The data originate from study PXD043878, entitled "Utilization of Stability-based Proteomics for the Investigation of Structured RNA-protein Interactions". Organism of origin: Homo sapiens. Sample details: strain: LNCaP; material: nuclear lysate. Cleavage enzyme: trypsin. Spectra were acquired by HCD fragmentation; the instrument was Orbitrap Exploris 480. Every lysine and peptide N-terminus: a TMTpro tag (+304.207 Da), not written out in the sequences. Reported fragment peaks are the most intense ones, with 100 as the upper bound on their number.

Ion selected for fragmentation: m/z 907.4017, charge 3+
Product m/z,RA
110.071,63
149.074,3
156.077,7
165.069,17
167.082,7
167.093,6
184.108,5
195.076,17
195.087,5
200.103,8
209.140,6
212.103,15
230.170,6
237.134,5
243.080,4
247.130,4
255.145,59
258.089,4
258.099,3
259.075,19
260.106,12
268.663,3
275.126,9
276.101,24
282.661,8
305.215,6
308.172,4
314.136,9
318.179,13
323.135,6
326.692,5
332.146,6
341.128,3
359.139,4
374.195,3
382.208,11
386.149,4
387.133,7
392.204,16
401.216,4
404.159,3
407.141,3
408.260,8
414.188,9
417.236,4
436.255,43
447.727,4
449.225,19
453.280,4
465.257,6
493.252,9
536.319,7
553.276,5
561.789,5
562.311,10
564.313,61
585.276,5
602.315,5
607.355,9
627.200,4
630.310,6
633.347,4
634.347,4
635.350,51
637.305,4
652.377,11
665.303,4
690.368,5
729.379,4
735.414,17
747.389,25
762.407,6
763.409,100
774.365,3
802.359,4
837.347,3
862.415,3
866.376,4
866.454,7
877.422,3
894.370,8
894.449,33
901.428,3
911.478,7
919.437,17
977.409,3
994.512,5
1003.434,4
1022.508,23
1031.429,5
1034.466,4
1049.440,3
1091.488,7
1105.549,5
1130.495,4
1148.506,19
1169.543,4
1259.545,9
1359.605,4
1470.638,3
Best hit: MQAQMQM(ox)QM(ox)QGGDGDGGALGHHV
Estimated confidence: confident
Mods: oxidation on M7 and oxidation on M9 | Chemical formula: C102[13C]7H175N33[15N]2O38S4 | Calculated mass: 2719.1896 Da | Error: -2.3 ppm | Share of listed intensity explained: 69% | Taxon: Homo sapiens | Measured neutral mass: 2719.183 Da | Order taken from the database: Q8-Q10, H22-V23
Annotation: [(110.071, "Imm-H"), (167.093, "int. GH-28"), (195.087, "int. GH"), (200.103, "int. QA"), (237.134, "y2-18"), (247.130, "int. HH-28"), (255.145, "y2"), (260.106, "int. QM"), (275.126, "int. HH"), (276.101, "int. QM(ox)"), (305.215, "cleaved tag"), (308.172, "int. LGH"), (332.146, "int. GHH"), (374.195, "y8^2"), (392.204, "y3"), (404.159, "int. QM(ox)Q"), (407.141, "int. MQM(ox)"), (408.260, "a1"), (436.255, "b1"), (449.225, "y4"), (536.319, "a2"), (562.311, "y5"), (564.313, "b2"), (607.355, "a3"), (633.347, "y6"), (635.350, "b3"), (690.368, "y7"), (735.414, "a4"), (747.389, "y8"), (763.409, "b4"), (862.415, "y9"), (866.454, "a5"), (877.422, "b5-17"), (894.449, "b5"), (901.428, "y10-18"), (919.437, "y10"), (994.512, "a6"), (1022.508, "b6"), (1034.466, "y11"), (1091.488, "y12"), (1105.549, "b7-64"), (1130.495, "y13-18"), (1148.506, "y13"), (1169.543, "b7"), (1259.545, "y14-17"), (1359.605, "y15-64")]